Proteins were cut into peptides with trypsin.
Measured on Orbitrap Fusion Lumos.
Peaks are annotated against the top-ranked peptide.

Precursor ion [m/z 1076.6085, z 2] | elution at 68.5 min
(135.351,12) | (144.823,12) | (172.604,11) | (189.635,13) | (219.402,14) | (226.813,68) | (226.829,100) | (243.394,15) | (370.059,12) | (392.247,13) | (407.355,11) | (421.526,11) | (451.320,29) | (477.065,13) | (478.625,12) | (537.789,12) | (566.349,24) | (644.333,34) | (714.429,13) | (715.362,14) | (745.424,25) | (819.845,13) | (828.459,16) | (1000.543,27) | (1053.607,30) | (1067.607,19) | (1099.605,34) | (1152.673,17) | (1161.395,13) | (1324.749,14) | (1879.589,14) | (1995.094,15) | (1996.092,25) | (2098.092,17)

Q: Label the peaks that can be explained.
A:
451.320  y_1
566.349  y_2
1053.607  y_7
1152.673  y_8
1324.749  y_10
392.247  b_1
644.333  b_3
715.362  b_4
828.459  b_5
1000.543  b_7
1099.605  b_8
1067.607  parent-18^2

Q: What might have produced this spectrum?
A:
  (tmtpro)-SHDALTAVTSLSVDK(tmtpro) 99%

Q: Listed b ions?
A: b1, b3, b4, b5, b7 and b8.

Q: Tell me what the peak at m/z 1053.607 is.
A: The peak at m/z 1053.607 belongs to y_7, i.e. the last 7 residues (TSLSVDK), charge 1+.